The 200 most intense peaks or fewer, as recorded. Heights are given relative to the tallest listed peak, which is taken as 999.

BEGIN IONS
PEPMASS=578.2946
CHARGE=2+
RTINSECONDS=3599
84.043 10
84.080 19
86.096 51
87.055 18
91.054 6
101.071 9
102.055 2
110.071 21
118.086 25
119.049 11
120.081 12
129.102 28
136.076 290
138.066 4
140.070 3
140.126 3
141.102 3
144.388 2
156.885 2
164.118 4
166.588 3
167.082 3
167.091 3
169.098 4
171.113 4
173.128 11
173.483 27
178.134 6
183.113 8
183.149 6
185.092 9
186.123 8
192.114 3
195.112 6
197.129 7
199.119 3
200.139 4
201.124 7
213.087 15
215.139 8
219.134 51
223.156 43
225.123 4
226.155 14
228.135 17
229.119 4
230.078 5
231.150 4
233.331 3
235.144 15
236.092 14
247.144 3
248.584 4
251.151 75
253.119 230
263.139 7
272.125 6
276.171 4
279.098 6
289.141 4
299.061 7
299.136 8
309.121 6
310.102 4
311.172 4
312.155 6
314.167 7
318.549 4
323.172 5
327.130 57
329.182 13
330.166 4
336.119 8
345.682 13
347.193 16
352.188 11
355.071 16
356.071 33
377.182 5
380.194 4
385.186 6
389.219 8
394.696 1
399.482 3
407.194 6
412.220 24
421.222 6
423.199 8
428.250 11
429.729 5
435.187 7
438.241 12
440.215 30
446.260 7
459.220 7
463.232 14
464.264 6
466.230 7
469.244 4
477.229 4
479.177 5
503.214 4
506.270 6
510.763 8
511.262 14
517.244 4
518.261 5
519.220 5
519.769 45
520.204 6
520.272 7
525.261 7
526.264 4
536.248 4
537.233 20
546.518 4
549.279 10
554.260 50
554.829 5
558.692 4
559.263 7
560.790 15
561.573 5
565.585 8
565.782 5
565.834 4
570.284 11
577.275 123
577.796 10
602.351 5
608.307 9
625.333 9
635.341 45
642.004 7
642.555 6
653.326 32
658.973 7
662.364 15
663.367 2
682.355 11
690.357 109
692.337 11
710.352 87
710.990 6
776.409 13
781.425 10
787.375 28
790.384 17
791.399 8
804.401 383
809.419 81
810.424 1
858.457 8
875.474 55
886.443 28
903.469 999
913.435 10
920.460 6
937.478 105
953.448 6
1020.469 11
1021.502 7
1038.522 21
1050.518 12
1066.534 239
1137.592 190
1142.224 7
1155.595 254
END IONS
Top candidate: HLPDNINVYA - confident
PTMs: none | Monoisotopic mass: 1154.5720 Da | Bonds covered: 7 of 9 | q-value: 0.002 | Source protein: Legumain (LGMN, Q99538) | Taxon: Homo sapiens | Observed mass: 1154.575 Da | Order not shown by the fragments: H1-L2, P3-D4
Peak labels: y2+ +YA 253.119 | y3+ +V 352.188 | y4+ +N 466.230 | b2+ +HL 251.151 | b4+ +PD 463.232 | b5++ +N 289.141 | b6+ +I 690.357 | b6++ 345.682 | b7+ +N 804.401 | b8+ +V 903.469 | b9+ +Y 1066.534 | b5-H2O+ 559.263 | b7-NH3+ 787.375 | b8-NH3+ 886.443 | b9-NH3++ 525.261 | a2+ 223.156 | a6+ 662.364 | a7+ 776.409 | a8+ 875.474 | internal-PD-CO 185.092 | internal-NI-CO 200.139 | internal-PD 213.087 | internal-NI 228.135 | internal-DN 230.078 | internal-VY-CO 235.144 | internal-VY 263.139 | internal-PDN 327.130 | internal-NVY 377.182 | internal-LPDN 440.215 | internal-PDNINV 653.326 | L/I immonium 86.096 | N immonium 87.055 | H immonium 110.071 | Y immonium 136.076 | a6+ iso1 663.367
Looks chimeric with: KFYDGVVQTV (2+), giving y1+ 118.086 | y2+ 219.134 | b2+ 276.171 | y3+ 347.193 | y4+ 446.260 | b4+ 554.260 | y6+ 602.351 | b6+ 710.352 | b7+ 809.419 | b8+ 937.478 | b9+ 1038.522

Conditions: The biological material was derived from Homo sapiens. Proteolytic digestion was not part of the sample preparation. The peptides were measured on Orbitrap Fusion.